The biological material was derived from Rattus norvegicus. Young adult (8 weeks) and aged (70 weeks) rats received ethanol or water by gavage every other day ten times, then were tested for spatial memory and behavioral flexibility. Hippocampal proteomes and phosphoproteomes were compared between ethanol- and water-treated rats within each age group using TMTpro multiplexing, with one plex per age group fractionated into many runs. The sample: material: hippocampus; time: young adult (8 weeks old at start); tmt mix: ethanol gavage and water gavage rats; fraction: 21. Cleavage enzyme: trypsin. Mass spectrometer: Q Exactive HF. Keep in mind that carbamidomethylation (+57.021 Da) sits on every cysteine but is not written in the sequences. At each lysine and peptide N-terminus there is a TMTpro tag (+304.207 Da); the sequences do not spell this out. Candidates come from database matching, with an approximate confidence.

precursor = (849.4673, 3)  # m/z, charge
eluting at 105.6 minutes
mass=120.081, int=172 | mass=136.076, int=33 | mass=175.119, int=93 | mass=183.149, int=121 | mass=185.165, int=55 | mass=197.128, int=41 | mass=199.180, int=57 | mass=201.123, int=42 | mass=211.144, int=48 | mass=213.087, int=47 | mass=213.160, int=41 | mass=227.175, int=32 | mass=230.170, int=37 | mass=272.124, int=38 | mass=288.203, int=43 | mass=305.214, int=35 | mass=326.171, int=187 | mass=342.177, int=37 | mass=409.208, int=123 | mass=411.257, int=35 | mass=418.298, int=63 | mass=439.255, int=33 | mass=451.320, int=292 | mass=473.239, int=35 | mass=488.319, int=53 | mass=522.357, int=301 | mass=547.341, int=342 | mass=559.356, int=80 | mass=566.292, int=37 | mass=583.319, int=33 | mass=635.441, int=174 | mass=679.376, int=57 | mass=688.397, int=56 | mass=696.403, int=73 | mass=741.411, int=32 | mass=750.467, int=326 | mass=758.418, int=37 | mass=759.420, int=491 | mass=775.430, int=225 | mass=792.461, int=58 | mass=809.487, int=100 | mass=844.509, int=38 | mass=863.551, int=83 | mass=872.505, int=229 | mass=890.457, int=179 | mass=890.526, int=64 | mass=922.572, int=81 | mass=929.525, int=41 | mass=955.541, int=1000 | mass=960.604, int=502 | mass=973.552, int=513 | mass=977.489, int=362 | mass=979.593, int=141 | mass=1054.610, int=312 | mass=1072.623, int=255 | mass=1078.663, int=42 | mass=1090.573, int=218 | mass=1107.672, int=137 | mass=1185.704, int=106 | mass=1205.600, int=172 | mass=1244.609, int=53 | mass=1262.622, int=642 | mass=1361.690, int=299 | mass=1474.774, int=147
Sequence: LEPDITVIVGDLSDSEASILR
Est. probability: 99%
Modified residues: only the fixed ones | Chemical formula: C105[13C]7H189N25[15N]2O39 | Theoretical neutral mass: 2545.3812 Da | Error: -0.4 ppm | Cleavages seen: 18 of 20 | Precursor neutral mass: 2545.380 Da | Residues the ladder does not order: P3-D4, S18-I19
Fragment ions:
ion	m/z
y1	175.119
int. VI-CO	185.165
int. IL-CO	199.180
int. TV	201.123
int. PD	213.087
int. VI	213.160
int. IL	227.175
int. VGD	272.124
y2	288.203
intact tag	305.214
int. PDI	326.171
b1	418.298
y4	488.319
b2	547.341
y5	559.356
y6	688.397
b4-H2O	741.411
b4	759.420
y7	775.430
a5	844.509
b5	872.505
y8	890.457
b6-H2O	955.541
b6	973.552
y9	977.489
b7-H2O	1054.610
b7	1072.623
y10	1090.573
b8	1185.704
y11	1205.600
y12-H2O	1244.609
y12	1262.622
y13	1361.690
y14	1474.774